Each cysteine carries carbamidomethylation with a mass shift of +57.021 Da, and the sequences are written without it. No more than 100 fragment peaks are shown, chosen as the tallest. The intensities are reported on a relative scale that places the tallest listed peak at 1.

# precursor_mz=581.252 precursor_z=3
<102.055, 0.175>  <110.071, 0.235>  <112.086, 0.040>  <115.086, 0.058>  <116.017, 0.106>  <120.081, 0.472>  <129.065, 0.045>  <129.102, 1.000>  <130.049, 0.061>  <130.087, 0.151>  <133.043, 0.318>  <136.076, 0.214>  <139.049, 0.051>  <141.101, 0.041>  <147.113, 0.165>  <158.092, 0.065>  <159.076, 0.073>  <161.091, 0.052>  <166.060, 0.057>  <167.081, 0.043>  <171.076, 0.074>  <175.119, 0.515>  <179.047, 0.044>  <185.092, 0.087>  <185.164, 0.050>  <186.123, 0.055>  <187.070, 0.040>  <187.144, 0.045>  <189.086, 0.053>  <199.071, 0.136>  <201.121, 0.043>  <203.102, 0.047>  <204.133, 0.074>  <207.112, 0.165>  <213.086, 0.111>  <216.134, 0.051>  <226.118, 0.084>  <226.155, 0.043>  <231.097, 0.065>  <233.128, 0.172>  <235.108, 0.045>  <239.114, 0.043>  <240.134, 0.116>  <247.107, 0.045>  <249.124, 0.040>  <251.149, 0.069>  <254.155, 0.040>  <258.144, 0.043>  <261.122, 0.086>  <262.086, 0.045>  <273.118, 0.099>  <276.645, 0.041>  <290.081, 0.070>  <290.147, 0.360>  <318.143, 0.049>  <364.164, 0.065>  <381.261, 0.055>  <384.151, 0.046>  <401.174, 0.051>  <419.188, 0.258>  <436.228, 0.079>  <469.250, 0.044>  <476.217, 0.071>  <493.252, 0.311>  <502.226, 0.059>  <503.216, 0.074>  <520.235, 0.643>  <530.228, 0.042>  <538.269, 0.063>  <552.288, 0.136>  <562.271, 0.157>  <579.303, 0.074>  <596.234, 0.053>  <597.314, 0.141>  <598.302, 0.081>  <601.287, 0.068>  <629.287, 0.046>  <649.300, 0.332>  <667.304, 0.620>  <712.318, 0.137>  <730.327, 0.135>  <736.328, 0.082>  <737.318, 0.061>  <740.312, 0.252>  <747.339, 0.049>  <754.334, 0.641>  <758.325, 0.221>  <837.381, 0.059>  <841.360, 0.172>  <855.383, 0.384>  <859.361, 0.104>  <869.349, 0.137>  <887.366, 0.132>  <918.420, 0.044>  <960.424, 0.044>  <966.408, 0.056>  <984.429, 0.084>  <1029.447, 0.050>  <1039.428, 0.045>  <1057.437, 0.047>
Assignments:
* 175.12 = y1 +R
* 290.15 = y2 +D
* 419.19 = y3 +E
* 520.24 = y4 +T
* 667.30 = y5 +F
* 754.33 = y6 +S
* 855.38 = y7 +T
* 984.43 = y8 +E
* 758.33 = b7
* 887.37 = b8 +E
* 158.09 = y1-NH3
* 273.12 = y2-NH3
* 401.17 = y3-H2O
* 502.23 = y4-H2O
* 649.30 = y5-H2O
* 736.33 = y6-H2O
* 966.41 = y8-H2O
* 436.23 = b4-H2O
* 493.25 = b5-H2O
* 740.31 = b7-H2O
* 869.35 = b8-H2O
* 1057.44 = b10-H2O
* 102.06 = a1
* 730.33 = a7
* 129.07 = AG internal
* 161.09 = TS-CO internal
* 171.08 = TS-H2O internal
* 189.09 = TS internal
* 203.10 = ET-CO internal
* 207.11 = SF-CO internal
* 213.09 = ET-H2O internal
* 231.10 = ET internal
* 235.11 = SF internal
* 249.12 = FT internal
* 262.09 = CE-CO internal
* 290.08 = CE internal
* 469.25 = PRAGS internal
* 112.09 = R-NH3 immonium
* 120.08 = F immonium
* 133.04 = C(cam) immonium
Ranking:
1) EPRAGSCETSFTEDR	99%
Calculated monoisotopic mass: 1740.7373 Da | Matched intensity: 57% | Backbone bonds with an ion: 8 of 14 | Order not shown by the fragments: E1-C7

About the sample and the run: Sample details: run type: standard. Fragmentation was done with HCD. Source: synthetic peptides.